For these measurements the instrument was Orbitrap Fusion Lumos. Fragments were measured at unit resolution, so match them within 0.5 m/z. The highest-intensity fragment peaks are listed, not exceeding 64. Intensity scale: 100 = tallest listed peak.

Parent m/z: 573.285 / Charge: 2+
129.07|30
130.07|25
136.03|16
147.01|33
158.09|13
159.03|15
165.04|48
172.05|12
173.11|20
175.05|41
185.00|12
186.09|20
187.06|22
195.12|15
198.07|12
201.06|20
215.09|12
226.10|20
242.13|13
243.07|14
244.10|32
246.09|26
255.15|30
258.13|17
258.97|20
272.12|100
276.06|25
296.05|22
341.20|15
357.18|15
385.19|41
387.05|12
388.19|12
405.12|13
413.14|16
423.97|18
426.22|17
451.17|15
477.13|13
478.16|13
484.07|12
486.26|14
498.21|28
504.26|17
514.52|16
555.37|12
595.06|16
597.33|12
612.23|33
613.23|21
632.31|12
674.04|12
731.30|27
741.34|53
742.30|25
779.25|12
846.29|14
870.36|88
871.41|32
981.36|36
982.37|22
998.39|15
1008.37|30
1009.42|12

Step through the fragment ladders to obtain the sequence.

With a charge of 2+, the precursor at m/z 573.285 amounts to 1144.555 Da as a neutral molecule.

y ions read from the C-terminal end; the starting point is water plus a proton (19.018):
y1 175.05: +156.03 = R
y2 272.12: +97.07 = P
y3 385.19: +113.07 = L/I
y4 498.21: +113.02 = L/I
y5 612.23: +114.02 = N
y6 741.34: +129.11 = E
y7 870.36: +129.02 = E
y8 998.39: +128.03 = K/Q
What is left from the last y ion to MH+: 147.17 = tentatively F, or M(+15.99)

b ladder (N-terminus first), start = proton (1.007):
b2 276.06: +275.05 = a gap that fits F + K/Q, or K/Q + M(+15.99) (order open)
b3 405.12: +129.06 = E

That gives {147.17}(K/Q)EENLLPR; these steps do not settle the rest. Any L could be I.

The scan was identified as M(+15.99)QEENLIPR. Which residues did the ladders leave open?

147.17: M(+15.99), 147.035 by calculation
The peptide's calculated mass is 1144.555 Da.

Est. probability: 0.99
Peak labels: 272.12 (y2); 870.36 (y7); 741.34 (y6); 385.19 (y3); 175.05 (y1); 612.23 (y5); 871.41 (y7 iso1); 498.21 (y4); 742.30 (y6 iso1); 276.06 (b2); 258.97 (b2-NH3); 998.39 (y8); 846.29 (a7); 405.12 (b3); 387.05 (b3-H2O)